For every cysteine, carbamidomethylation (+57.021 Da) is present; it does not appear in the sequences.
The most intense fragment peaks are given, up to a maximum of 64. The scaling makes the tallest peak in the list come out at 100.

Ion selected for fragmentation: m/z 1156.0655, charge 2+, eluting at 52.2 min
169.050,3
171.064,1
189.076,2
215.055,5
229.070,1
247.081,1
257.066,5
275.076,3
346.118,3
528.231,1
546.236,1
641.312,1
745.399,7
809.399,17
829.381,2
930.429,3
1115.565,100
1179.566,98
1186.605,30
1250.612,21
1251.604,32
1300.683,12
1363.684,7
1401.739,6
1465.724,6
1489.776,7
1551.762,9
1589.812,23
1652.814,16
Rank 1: LTCGQVTSTLAPCLPYLM[Oxidation]NR
Certainty: 0.90
Runners-up: none close
Mods: oxidation on M18; Molecular formula: C98H163N27O31S3; Calculated monoisotopic mass: 2310.1170 Da; Precursor mass error: -0.3 ppm; Bond coverage: 6 of 19; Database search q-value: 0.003
Ions assigned: {"346.118": "int(CGQ)", "641.312": "b6-H2O", "745.399": "y6-CH4SO", "809.399": "y6", "829.381": "b8-H2O", "930.429": "b9-H2O", "1115.565": "y9-CH4SO", "1179.566": "y9", "1186.605": "y10-CH4SO", "1250.612": "y10", "1363.684": "y11", "1551.762": "y13", "1652.814": "y14"}

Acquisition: The peptides result from digestion with trypsin. Spectra were acquired on Q Exactive.